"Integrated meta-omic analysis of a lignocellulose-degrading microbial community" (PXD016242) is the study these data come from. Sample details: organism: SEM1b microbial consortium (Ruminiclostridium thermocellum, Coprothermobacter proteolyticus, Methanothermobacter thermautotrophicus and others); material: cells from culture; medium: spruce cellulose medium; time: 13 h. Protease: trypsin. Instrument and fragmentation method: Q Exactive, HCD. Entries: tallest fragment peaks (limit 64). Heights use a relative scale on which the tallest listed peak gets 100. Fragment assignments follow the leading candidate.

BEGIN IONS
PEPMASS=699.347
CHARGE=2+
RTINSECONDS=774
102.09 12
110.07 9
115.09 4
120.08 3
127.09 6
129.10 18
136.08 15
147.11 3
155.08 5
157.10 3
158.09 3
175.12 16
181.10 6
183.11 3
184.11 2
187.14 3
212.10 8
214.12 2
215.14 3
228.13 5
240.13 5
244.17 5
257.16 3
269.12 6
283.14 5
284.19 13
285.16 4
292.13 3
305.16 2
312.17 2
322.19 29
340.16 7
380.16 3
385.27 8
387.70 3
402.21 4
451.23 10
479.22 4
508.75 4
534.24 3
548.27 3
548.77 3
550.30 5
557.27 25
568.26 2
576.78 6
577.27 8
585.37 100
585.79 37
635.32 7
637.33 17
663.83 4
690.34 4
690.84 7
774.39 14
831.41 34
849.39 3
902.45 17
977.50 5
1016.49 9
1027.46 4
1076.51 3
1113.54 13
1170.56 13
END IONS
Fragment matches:
175.12 → y1
322.19 → y2
451.23 → y3
550.30 → y4
637.33 → y5
774.39 → y6
831.41 → y7
902.45 → y8
1016.49 → y9
508.75 → y9 2+
1113.54 → y10
557.27 → y10 2+
1170.56 → y11
585.79 → y11 2+
635.32 → y12 2+
663.83 → y13 2+
228.13 → b3
285.16 → b4
1076.51 → b12
158.09 → y1-NH3
305.16 → y2-NH3
548.27 → y10-H2O 2+
548.77 → y10-NH3 2+
576.78 → y11-H2O 2+
577.27 → y11-NH3 2+
479.22 → b6-NH3
257.16 → a4
690.34 → precursor-H2O 2+
690.84 → precursor-NH3 2+
127.09 → GP-CO internal
129.10 → GV-CO internal
155.08 → GP internal
157.10 → GV internal
184.11 → PN-CO internal
212.10 → PN internal
214.12 → GVG internal
269.12 → GPN internal
283.14 → PNA internal
340.16 → GPNA internal
110.07 → immonium H
120.08 → immonium F
Interpretation: AGVGPNAGHSVEFR (prob. 99%)
Modifications: none
Calculated mass: 1396.6848 Da
Matched intensity: 65%
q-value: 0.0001
Organism: Methanothermobacter thermautotrophicus